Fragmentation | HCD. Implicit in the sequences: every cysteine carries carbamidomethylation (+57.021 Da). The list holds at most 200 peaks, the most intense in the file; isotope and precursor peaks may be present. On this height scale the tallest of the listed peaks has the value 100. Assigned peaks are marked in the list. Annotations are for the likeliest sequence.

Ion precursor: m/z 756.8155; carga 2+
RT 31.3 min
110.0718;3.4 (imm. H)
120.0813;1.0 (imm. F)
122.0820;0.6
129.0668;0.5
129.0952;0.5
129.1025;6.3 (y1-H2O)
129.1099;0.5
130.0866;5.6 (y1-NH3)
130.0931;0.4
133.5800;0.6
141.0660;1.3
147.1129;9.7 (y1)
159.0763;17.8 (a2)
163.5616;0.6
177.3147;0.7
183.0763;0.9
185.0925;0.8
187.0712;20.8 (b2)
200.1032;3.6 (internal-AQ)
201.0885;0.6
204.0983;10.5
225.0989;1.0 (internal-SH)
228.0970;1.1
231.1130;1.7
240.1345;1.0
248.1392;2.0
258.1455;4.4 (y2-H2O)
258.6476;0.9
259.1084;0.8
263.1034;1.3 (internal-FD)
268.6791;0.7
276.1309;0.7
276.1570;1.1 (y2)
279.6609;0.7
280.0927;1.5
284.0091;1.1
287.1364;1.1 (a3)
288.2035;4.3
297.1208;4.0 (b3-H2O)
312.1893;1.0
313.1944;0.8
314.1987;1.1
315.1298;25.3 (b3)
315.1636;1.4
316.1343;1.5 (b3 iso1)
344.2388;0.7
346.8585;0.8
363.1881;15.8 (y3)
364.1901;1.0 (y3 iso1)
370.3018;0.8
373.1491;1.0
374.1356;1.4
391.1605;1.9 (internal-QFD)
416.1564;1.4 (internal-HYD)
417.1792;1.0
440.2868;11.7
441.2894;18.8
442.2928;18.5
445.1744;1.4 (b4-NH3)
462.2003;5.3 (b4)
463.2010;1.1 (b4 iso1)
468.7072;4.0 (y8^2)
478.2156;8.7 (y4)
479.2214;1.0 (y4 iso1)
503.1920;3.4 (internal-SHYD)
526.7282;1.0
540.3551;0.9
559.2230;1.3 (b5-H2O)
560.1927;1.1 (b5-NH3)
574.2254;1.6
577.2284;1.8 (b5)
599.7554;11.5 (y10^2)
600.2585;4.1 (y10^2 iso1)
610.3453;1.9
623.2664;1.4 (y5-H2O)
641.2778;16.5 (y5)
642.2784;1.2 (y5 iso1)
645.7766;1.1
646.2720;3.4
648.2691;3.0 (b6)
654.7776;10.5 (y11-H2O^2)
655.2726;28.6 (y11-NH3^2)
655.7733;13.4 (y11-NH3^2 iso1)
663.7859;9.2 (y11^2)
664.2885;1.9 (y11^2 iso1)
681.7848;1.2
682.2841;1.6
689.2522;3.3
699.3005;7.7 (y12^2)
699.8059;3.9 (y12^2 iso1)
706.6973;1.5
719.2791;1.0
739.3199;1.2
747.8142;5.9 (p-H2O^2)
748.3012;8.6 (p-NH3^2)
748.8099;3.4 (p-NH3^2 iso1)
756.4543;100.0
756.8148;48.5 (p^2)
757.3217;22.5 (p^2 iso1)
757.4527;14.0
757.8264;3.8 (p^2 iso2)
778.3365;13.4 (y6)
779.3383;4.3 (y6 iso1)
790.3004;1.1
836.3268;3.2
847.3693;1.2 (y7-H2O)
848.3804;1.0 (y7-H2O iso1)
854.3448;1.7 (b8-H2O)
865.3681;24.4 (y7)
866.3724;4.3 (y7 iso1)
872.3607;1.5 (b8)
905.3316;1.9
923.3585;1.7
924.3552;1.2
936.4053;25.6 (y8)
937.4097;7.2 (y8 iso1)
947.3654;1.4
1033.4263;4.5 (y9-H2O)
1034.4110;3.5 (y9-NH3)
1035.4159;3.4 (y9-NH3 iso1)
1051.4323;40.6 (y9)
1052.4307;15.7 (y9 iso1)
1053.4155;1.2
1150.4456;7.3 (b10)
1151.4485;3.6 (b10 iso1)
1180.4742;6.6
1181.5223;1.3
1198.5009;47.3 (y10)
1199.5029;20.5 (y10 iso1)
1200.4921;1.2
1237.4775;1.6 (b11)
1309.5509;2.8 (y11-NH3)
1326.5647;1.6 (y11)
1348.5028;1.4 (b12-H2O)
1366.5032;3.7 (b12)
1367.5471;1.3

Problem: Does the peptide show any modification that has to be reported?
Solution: The answer is no.

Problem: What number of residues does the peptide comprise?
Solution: A total of 13 residues.

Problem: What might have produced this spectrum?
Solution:
- DAQFDASHYDSEK (prob. 0.99)